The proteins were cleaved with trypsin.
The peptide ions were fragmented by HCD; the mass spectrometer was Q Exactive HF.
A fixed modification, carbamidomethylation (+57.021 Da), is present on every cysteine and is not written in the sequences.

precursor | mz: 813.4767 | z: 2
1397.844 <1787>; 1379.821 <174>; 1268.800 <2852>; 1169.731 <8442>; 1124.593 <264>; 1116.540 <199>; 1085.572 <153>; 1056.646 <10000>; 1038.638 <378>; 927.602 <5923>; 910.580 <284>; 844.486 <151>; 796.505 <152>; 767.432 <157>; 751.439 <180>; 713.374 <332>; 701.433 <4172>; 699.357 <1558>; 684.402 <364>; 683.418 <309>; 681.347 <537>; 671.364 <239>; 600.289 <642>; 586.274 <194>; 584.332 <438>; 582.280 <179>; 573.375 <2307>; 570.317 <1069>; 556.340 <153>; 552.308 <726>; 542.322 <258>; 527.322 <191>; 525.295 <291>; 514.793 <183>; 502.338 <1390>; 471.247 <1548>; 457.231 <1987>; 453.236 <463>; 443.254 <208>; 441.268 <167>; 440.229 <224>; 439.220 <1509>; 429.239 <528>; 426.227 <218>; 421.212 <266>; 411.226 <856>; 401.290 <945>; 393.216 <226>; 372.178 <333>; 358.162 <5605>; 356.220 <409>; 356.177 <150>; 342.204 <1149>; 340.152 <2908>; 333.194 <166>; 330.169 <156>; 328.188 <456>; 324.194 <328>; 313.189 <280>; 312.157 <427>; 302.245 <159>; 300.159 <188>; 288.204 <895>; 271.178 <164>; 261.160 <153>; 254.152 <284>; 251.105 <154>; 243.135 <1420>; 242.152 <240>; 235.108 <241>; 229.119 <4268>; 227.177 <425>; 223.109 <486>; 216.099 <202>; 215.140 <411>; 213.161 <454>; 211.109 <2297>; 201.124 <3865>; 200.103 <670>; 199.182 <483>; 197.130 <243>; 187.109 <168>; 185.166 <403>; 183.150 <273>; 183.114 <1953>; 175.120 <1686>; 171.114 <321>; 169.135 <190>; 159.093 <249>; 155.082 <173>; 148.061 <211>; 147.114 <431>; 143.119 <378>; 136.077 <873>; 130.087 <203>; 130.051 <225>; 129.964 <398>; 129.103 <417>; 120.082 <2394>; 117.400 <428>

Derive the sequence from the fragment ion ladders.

From precursor m/z 813.4767 and charge 2+, the neutral mass comes to 1624.939 Da.

y series | from C-terminus | start H2O + H+ (19.018):
y1 175.120: +156.102 = R
y2 288.204: +113.084 = L/I
y3 401.290: +113.086 = L/I
y4 502.338: +101.048 = T
y5 573.375: +71.037 = A
y6 701.433: +128.058 = Q
y8 927.602: +226.169 = tentatively L/I + L/I
y9 1056.646: +129.044 = E
y10 1169.731: +113.085 = L/I
y11 1268.800: +99.069 = V
y12 1397.844: +129.044 = E
Subtract the last y ion from the whole peptide (MH+): 228.10 = a mass that would fit D + L/I, or E + V, or M + P, or N + N

b series (read from the N-terminus; start 1.007, a proton):
b2 229.119: +228.112 = a mass that would fit D + L/I, or E + V, or M + P
b3 358.162: +129.043 = E
b4 457.231: +99.069 = V
b5 570.317: +113.086 = L/I
b6 699.357: +129.040 = E

So far the sequence reads (228.112 Da)EVLE(226.169 Da)QATLLR, with masses in place of the unread parts. Leu and Ile weigh the same, so both are written L.

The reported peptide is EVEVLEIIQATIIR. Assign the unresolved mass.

Gap 228.112 -> EV (228.111)
Gap 226.169 -> II (226.168)
The peptide's calculated mass is 1624.940 Da.

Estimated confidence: probable
Identified fragments: y1 175.120; y2 288.204; y3 401.290; y4 502.338; y5 573.375; y6 701.433; y8 927.602; y9 1056.646; y10 1169.731; y11 1268.800; y12 1397.844; b2 229.119; b3 358.162; b4 457.231; b5 570.317; b6 699.357; y2-NH3 271.178; y6-H2O 683.418; y6-NH3 684.402; y7-H2O 796.505; y8-NH3 910.580; y9-H2O 1038.638; y12-H2O 1379.821; b2-H2O 211.109; b3-H2O 340.152; b4-H2O 439.220; b5-H2O 552.308; b6-H2O 681.347; a2 201.124; a3 330.169; a4 429.239; a5 542.322; a6 671.364; VL-CO internal 185.166; TI-H2O internal 197.130; II-CO internal 199.182; QA internal 200.103; VL internal 213.161; TI internal 215.140; II internal 227.177; IQ internal 242.152; LE internal 243.135; IQA internal 313.189; EVL-H2O internal 324.194; VEV internal 328.188; EVL internal 342.204; LEI internal 356.220; EVLE internal 471.247